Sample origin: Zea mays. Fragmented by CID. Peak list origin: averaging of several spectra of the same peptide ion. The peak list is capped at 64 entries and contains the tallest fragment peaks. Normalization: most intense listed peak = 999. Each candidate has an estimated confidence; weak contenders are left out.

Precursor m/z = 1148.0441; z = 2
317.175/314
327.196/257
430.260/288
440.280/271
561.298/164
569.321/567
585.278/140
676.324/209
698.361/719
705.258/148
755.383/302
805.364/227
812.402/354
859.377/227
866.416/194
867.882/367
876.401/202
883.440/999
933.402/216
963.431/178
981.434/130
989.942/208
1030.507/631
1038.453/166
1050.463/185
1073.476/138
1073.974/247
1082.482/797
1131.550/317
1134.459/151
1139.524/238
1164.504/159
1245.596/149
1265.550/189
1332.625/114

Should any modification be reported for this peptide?
Nope.

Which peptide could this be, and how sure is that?
VINLEEGGAFTNSSAEDMLNAL - firm

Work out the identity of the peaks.
317.175 [y3], 430.260 [y4], 561.298 [y5], 676.324 [y6], 805.364 [y7], 876.401 [y8], 963.431 [y9], 1050.463 [y10], 1164.504 [y11], 1265.550 [y12], 327.196 [b3], 440.280 [b4], 569.321 [b5], 698.361 [b6], 755.383 [b7], 812.402 [b8], 883.440 [b9], 1030.507 [b10], 1131.550 [b11], 1245.596 [b12], 1332.625 [b13], 859.377 [y8-NH3], 866.416 [b9-NH3], 1139.524 [parent-NH3²⁺]